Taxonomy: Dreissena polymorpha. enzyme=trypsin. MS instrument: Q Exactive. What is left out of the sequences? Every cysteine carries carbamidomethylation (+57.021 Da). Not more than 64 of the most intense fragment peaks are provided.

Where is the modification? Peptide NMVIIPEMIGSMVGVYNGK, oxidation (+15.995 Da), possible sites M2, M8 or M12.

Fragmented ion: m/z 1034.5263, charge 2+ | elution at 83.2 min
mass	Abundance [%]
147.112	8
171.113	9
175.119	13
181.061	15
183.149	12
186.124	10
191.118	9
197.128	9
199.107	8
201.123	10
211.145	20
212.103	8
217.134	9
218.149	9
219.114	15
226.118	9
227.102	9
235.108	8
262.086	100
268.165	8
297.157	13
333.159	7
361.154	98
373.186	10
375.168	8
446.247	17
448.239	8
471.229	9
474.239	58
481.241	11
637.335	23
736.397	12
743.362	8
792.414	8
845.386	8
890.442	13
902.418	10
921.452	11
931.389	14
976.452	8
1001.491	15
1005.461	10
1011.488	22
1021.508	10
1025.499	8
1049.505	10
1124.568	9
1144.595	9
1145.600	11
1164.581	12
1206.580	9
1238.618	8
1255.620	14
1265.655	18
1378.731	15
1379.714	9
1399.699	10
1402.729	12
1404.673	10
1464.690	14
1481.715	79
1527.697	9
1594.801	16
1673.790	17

ion(s): b2 at 262.086, b3 at 361.154 and y14 at 1481.715 | fits: M2 | does not fit: M8. What is seen for b2 at 262.086, b3 at 361.154 and y14 at 1481.715 fits M2 and does not fit M12. Result: site M2, NM(ox)VIIPEMIGSMVGVYNGK.

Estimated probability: 90%
Assigned peaks: y1 = 147.112, int IG = 171.113, int IP-CO = 183.149, y2-H2O = 186.124, int PE-CO = 199.107, int IP = 211.145, int PE = 227.102, b2 = 262.086, b3-CH4SO = 297.157, a3 = 333.159, b3 = 361.154, int GSMV = 375.168, a4 = 446.247, int IPEM = 471.229, b4 = 474.239, y4 = 481.241, y6 = 637.335, y7 = 736.397, y10 = 1011.488, y12 = 1255.620, y14-NH3 = 1464.690, y14 = 1481.715, y15 = 1594.801